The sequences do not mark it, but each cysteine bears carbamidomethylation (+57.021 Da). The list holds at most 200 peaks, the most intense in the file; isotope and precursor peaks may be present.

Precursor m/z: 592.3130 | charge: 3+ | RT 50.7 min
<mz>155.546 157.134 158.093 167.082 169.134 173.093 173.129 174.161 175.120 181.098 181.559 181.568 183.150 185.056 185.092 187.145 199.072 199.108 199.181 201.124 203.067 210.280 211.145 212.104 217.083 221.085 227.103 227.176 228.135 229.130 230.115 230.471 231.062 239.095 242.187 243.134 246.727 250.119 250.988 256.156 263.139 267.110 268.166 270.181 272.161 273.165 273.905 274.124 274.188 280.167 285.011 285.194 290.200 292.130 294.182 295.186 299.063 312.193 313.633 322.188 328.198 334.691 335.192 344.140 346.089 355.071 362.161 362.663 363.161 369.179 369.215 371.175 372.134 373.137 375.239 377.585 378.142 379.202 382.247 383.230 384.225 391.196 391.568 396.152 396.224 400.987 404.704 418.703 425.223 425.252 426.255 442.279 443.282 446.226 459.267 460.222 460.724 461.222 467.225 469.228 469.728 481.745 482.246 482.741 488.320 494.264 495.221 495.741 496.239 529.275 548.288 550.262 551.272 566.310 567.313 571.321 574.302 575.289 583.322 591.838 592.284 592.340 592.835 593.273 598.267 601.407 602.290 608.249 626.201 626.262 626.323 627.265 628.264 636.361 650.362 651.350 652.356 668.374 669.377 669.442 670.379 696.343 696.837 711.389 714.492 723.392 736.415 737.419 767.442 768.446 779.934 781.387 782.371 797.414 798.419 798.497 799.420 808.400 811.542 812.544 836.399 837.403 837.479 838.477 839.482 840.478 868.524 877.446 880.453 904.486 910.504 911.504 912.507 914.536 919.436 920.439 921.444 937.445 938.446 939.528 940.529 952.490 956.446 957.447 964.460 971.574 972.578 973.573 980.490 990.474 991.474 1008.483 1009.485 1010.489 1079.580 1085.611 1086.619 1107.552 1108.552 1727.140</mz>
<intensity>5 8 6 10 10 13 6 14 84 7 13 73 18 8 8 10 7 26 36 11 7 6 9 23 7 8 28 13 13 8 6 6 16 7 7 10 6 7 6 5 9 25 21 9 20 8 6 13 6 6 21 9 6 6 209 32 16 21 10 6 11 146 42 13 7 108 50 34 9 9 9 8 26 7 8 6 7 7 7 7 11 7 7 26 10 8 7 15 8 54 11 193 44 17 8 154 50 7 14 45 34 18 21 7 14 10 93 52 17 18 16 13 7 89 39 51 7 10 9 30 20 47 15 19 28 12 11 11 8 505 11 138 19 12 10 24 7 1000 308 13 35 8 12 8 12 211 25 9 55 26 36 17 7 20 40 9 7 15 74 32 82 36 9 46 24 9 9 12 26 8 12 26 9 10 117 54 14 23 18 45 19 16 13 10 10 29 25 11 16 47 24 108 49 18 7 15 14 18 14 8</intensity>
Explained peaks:
  175.120 y1 +R
  442.279 y3 +PK[+42.0106]
  571.321 y4 +E
  668.374 y5 +P
  334.691 y5 2+
  767.442 y6 +V
  384.225 y6 2+
  838.477 y7 +A
  939.528 y8 +T
  267.110 b2 +HE
  396.152 b3 +E
  495.221 b4 +V
  626.262 b5 +M
  313.633 b5 2+
  362.161 b6 2+ +P
  836.399 b7 +L
  418.703 b7 2+
  937.445 b8 +T
  469.228 b8 2+
  1008.483 b9 +A
  1107.552 b10 +V
  158.093 y1-NH3
  328.198 y2-NH3
  425.252 y3-NH3
  650.362 y5-H2O
  651.350 y5-NH3
  378.142 b3-H2O
  608.249 b5-H2O
  919.436 b8-H2O
  460.222 b8-H2O 2+
  990.474 b9-H2O
  495.741 b9-H2O 2+
  467.225 a4
  598.267 a5
  808.400 a7
  980.490 a9
  173.093 internal TA
  183.150 internal PL-CO
  199.108 internal PE-CO
  211.145 internal PL
  227.103 internal PE
  268.166 internal PK[+42.0106]
  272.161 internal TAV
  294.182 internal PLT-H2O
  312.193 internal PLT
  369.215 internal TAVP
  383.230 internal PLTA
  494.264 internal PEPK[+42.0106]
  273.165 internal TAV isotope
  295.186 internal PLT-H2O isotope
  335.192 y5 2+ isotope
  362.663 b6 2+ isotope
  363.161 b6 2+ 2nd isotope
  426.255 y3-NH3 isotope
  443.282 y3 isotope
  460.724 b8-H2O 2+ isotope
  461.222 b8-H2O 2+ 2nd isotope
  469.728 b8 2+ isotope
  496.239 b9-H2O 2+ isotope
  627.265 b5 isotope
  628.264 b5 2nd isotope
  652.356 y5-NH3 isotope
  669.377 y5 isotope
  670.379 y5 2nd isotope
  768.446 y6 isotope
  837.403 b7 isotope
  839.482 y7 isotope
  840.478 y7 2nd isotope
  920.439 b8-H2O isotope
  921.444 b8-H2O 2nd isotope
  938.446 b8 isotope
  940.529 y8 isotope
  991.474 b9-H2O isotope
  1009.485 b9 isotope
  1010.489 b9 2nd isotope
  1108.552 b10 isotope
Best hit: HEEVMPLTAVPEPK[+42.0106]R
Est. probability: 99%
Modifications: acetylation on K14
Monoisotopic mass: 1773.9084 Da
Share of listed intensity explained: 70%
Bond coverage: 12 of 14
Taxon: Saccharomyces cerevisiae
Neutral mass: 1773.917 Da

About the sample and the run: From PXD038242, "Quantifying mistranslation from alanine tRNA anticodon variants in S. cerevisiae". Organism of origin: Saccharomyces cerevisiae. The sample: material: cells; medium: medium lacking leucine and uracil. Digestion protease: trypsin. The mass spectrometer used was Orbitrap Eclipse, with HCD as the fragmentation method.